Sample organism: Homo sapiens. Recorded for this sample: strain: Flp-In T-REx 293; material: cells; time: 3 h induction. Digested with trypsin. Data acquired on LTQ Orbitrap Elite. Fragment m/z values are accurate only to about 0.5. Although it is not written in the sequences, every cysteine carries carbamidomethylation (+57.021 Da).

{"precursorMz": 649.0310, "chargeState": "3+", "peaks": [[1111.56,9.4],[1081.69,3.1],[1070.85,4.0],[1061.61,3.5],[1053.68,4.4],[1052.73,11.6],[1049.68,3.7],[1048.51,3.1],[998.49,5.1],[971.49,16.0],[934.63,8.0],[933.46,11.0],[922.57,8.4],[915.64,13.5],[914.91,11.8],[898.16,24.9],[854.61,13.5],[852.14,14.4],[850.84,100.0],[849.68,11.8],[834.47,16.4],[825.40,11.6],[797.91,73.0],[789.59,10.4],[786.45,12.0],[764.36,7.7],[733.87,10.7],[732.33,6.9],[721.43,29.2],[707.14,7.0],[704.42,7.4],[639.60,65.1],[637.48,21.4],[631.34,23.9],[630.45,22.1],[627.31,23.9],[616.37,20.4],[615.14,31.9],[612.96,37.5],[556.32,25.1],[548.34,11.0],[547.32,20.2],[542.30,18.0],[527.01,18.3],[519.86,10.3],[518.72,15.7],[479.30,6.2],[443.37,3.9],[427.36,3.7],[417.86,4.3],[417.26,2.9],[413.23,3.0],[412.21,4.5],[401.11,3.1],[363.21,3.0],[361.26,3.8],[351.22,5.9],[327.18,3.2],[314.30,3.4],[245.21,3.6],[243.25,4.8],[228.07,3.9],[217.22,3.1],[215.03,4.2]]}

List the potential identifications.
1) LQYHAGLASGLLNQQSLK(+4), probability 0.99

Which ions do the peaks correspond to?
351.22  y(3)+
479.30  y(4)+
721.43  y(6)+
361.26  y(6)++
834.47  y(7)+
417.86  y(7)++
542.30  b(4)+
854.61  b(8)+
998.49  b(10)+
1111.56  b(11)+
556.32  b(11)++
612.96  b(12)++
733.87  b(14)++
797.91  b(15)++
898.16  b(17)++
704.42  y(6)-NH3+
547.32  b(11)-H2O++

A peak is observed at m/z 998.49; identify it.
The peak at m/z 998.49 comes from b(10)+, that is, the first 10 residues (LQYHAGLASG), charge 1+.